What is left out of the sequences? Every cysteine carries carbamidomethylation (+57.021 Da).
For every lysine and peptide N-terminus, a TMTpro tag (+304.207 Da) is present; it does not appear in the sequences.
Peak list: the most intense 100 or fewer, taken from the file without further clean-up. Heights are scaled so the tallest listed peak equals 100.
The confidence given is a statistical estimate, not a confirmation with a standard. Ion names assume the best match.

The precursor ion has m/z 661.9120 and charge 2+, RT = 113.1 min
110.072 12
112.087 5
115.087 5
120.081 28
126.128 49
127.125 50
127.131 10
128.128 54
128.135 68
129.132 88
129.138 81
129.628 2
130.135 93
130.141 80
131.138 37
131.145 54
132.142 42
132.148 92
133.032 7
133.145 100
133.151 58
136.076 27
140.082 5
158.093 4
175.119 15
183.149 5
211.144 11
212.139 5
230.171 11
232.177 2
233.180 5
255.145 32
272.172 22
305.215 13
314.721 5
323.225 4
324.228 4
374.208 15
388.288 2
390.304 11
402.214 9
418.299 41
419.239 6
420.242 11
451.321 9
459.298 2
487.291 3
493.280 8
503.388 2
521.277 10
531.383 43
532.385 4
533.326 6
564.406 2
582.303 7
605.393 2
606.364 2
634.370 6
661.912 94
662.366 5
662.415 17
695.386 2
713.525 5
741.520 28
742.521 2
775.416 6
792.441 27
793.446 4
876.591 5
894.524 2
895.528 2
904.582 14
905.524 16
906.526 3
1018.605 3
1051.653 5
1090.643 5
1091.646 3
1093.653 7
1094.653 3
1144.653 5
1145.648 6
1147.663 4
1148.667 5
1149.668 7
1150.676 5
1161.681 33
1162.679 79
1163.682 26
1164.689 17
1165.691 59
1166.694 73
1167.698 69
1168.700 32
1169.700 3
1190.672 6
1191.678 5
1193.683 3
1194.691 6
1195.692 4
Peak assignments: 175.119: y1, 272.172: y2, 419.239: y3, 582.303: y4, 695.386: y5, 792.441: y6, 905.524: y7, 418.299: b1, 531.383: b2, 741.520: b4, 904.582: b5, 1051.653: b6, 158.093: y1-NH3, 255.145: y2-NH3, 402.214: y3-NH3, 775.416: y6-NH3, 390.304: a1, 503.388: a2, 713.525: a4, 876.591: a5, 661.912: precursor²⁺, 324.228: internal LPL, 374.208: internal PLY, 487.291: internal LPLY, 521.277: internal PLYF, 112.087: imm R-NH3, 120.081: imm F, 136.076: imm Y, 305.215: intact tag, 126.128: tag reporter, 127.125: tag reporter, 127.131: tag reporter, 128.128: tag reporter, 128.135: tag reporter, 129.132: tag reporter, 129.138: tag reporter, 130.135: tag reporter, 130.141: tag reporter, 131.138: tag reporter, 131.145: tag reporter, 132.142: tag reporter, 132.148: tag reporter, 133.145: tag reporter, 133.151: tag reporter, 532.385: b2 iso1, 662.415: precursor²⁺ iso1, 742.521: b4 iso1, 793.446: y6 iso1, 906.526: y7 iso1
First choice: LLPLYFPR (99%)
Formula: C60[13C]7H104N12[15N]2O13 | Bonds covered: 7 of 7 | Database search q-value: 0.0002 | Protein: Ganglioside-induced differentiation-associated protein 2 (GDAP2, Q9NXN4)

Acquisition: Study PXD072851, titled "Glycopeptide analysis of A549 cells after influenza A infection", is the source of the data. Conditions of this sample: organism: Homo sapiens; influenza A virus; strain: A549; material: cells; fraction: F14. Proteins were proteolysed with trypsin. Precursors were fragmented using HCD.